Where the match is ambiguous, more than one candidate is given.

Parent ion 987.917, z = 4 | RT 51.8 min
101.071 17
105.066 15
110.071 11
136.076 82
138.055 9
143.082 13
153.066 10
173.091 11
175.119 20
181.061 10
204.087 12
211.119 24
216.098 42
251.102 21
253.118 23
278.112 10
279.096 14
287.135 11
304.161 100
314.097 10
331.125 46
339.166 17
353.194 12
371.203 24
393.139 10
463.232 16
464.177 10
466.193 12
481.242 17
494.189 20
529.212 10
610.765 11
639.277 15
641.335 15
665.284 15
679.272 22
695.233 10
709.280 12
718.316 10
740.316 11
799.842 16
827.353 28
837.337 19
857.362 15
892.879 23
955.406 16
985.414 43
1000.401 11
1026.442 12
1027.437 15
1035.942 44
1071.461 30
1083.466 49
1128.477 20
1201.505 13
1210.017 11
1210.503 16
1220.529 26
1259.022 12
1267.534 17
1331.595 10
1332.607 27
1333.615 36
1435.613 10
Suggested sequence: SQDYSQQYGSTAVDYNATGQADYSQHGAQSTGYDER (very strong, 99%)
Peptide ends: one end was not made by the enzyme
Peak annotations: y1 +R (175.119), y2 +E (304.161), y5 +GYD (639.277), y6 +T (740.316), y7 +S (827.353), y8 +Q (955.406), y9 +A (1026.442), y10 +G (1083.466), y11 +H (1220.529), y11++ (610.765), y13 +SQ (1435.613), y13++ (718.316), y14++ +Y (799.842), y15++ +D (857.362), y16++ +A (892.879), y18++ +GQ (985.414), y19++ +T (1035.942), y20++ +A (1071.461), y21++ +N (1128.477), y22++ +Y (1210.017), y23++ +D (1267.534), b2 +SQ (216.098), b3 +D (331.125), b4 +Y (494.189), b6 +SQ (709.280), b7 +Q (837.337), b8 +Y (1000.401), y2-NH3 (287.135), y19-NH3++ (1027.437), y22-NH3++ (1201.505), y23-NH3++ (1259.022), b3-NH3 (314.097), a4 (466.193), int(TA) (173.091), int(YS) (251.102), int(YN) (278.112), int(DY) (279.096), int(DYN) (393.139), int(DYNA) (464.177), immonium Q (101.071), immonium H (110.071), immonium Y (136.076)

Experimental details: Organism: Drosophila melanogaster. Enzymatic digestion was performed using trypsin. Note that the data were acquired on Q Exactive with HCD fragmentation.